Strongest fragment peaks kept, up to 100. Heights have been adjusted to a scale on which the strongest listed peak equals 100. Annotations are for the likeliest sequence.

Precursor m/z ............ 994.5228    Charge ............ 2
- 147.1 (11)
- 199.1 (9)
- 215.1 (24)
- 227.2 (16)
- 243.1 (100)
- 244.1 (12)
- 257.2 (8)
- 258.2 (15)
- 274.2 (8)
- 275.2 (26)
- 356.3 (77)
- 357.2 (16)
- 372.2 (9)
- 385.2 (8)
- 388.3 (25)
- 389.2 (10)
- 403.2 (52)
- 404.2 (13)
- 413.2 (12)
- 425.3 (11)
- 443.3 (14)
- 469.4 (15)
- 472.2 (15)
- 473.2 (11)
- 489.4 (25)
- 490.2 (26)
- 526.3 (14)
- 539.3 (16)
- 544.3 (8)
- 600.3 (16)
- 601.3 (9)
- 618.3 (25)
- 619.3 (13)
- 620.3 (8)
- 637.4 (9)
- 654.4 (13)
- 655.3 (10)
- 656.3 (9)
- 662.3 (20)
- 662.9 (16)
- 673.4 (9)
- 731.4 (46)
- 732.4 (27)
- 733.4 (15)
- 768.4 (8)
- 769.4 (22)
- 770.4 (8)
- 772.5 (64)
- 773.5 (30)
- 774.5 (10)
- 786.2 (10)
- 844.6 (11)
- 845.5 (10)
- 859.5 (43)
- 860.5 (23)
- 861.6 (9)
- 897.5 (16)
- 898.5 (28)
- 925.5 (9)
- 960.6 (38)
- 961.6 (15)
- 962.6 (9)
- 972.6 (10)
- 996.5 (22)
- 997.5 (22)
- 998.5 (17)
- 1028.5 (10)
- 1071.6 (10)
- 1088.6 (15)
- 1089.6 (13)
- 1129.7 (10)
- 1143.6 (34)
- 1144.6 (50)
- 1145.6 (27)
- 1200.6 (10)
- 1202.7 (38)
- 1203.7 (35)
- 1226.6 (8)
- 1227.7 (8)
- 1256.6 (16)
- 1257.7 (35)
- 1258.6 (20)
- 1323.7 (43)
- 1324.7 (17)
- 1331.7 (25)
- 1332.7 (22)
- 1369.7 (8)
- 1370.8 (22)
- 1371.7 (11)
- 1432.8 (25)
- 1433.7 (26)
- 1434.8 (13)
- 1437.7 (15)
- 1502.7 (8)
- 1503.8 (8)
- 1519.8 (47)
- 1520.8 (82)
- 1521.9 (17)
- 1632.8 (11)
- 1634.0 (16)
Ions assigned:
y1 +K	147.1
y2 +Q	275.2
y3 +L	388.3
y4 +T	489.4
y6 +PW	772.5
y7 +S	859.5
y8 +T	960.6
y9 +Q	1088.6
y10 +N	1202.7
y11 +E	1331.7
y12 +T	1432.8
y13 +S	1519.8
y14 +L	1632.8
b2 +IE	243.1
b3 +I	356.3
b4 +L	469.4
b9	1028.5
b10 +T	1129.7
y2-H2O	257.2
y2-NH3	258.2
y9-NH3	1071.6
b7-H2O	768.4
a2	215.1
b3 iso1	357.2
y6 iso1	773.5
y7 iso1	860.5
y8 iso1	961.6
y9 iso1	1089.6
y10 iso1	1203.7
y11 iso1	1332.7
y12 iso1	1433.7
Peptide call: IEILSTENQTSPWTLQK
How sure: 0.99
Other candidates: none found
Modified residues: none | Formula: C88H142N22O30 | Bond coverage: 14 of 16

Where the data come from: Sample from Nitrosopumilus maritimus SCM1. The proteins had been digested by trypsin. MS used: Orbitrap Fusion. Fragment masses are of low resolution, good to about 0.5 m/z.